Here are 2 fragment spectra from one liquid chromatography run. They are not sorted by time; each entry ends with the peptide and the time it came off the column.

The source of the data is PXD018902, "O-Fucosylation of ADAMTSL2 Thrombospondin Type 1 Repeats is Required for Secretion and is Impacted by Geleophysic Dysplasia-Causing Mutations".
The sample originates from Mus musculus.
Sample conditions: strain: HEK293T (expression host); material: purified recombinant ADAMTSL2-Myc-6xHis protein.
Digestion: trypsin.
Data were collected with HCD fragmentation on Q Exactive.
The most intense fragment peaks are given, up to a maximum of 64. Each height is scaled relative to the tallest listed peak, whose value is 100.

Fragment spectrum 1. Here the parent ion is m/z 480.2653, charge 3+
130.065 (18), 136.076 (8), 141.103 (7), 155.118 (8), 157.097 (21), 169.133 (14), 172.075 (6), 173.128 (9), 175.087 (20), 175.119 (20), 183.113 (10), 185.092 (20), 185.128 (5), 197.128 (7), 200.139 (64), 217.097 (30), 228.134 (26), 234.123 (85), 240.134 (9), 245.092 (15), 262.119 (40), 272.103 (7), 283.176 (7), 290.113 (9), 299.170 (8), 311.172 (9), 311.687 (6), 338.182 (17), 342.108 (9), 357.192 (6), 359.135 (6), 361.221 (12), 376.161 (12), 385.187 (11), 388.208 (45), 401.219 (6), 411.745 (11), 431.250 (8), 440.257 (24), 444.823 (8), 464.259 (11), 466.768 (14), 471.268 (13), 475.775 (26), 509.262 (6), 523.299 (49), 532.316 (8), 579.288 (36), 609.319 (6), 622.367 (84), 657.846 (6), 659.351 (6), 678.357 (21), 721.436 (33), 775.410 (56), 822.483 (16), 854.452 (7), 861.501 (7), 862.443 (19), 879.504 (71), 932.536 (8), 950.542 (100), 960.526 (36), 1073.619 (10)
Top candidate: NFNIAGTVVK[+57.0215]YR
Confidence: very likely, 90%
Other candidates: -
Fragment ions: 136.08 immonium Y, 175.12 y1, 185.13 internal IA, 200.14 internal NI-CO, 228.13 internal NI, 234.12 a2, 245.09 b2-NH3, 262.12 b2, 299.17 internal NIA, 311.69 y4(2+), 338.18 y2, 359.14 b3-NH3, 361.22 y5(2+), 376.16 b3, 411.75 y6(2+), 431.25 y7-H2O(2+), 440.26 y7(2+), 466.77 y8-H2O(2+), 475.78 y8(2+), 523.30 y3, 532.32 y9(2+), 622.37 y4, 721.44 y5, 822.48 y6, 861.50 y7-H2O, 879.50 y7, 932.54 y8-H2O, 950.54 y8
Eluted at 19.8 min

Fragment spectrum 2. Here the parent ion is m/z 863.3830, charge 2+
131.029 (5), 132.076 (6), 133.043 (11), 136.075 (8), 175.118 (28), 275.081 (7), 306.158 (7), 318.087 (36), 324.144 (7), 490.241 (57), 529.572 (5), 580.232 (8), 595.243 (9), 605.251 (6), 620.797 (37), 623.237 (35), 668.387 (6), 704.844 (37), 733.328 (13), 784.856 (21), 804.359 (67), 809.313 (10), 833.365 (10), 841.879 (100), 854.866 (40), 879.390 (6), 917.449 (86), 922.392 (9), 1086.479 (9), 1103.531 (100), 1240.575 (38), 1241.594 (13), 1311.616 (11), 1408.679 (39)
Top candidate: [+43.0058]-NC[+57.0215]PAHWLAQDWER
Confidence: very likely, 85%
Other candidates: -
Fragment ions: 133.04 immonium C(cam), 175.12 y1, 306.16 internal PAH, 318.09 b2, 324.14 internal HW, 490.24 y3, 595.24 a5, 620.80 y9(2+), 623.24 b5, 704.84 y11(2+), 733.33 y5, 784.86 y12(2+), 804.36 y6, 809.31 b6, 854.87 prec-NH3(2+), 917.45 y7, 922.39 b7, 1103.53 y8, 1240.58 y9, 1311.62 y10, 1408.68 y11
Eluted at 24.1 min